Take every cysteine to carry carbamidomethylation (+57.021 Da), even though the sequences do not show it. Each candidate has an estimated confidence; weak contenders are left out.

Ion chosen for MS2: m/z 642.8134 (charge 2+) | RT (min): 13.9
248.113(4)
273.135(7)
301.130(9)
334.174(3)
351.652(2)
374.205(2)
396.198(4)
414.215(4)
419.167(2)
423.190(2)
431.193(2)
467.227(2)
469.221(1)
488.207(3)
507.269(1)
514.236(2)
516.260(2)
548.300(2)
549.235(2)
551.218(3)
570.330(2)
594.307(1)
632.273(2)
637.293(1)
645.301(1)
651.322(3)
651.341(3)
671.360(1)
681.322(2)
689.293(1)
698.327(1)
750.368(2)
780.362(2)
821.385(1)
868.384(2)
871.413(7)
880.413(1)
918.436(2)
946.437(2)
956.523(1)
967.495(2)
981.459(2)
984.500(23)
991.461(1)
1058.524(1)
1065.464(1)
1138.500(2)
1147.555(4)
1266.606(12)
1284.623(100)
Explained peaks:
507.27	y5
594.31	y6 +S
651.32	y7 +G
871.41	y9 +GY
984.50	y10 +I
1147.56	y11 +Y
301.13	b2 +HY
414.22	b3 +I
1138.50	b11
396.20	b3-H2O
431.19	b8-H2O^2
273.14	a2
1284.62	precursor
334.17	internal-YIG
First choice: HYIGYGSTTTGK
Est. probability: 99%
Alternatives: none
PTMs: none; Calculated mass: 1283.6146 Da; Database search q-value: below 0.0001

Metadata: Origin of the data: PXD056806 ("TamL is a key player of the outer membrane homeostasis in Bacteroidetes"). The sample was prepared from Flavobacterium johnsoniae. Conditions of this sample: medium: CYE medium. Proteins were digested with trypsin. The spectra were recorded on timsTOF Pro.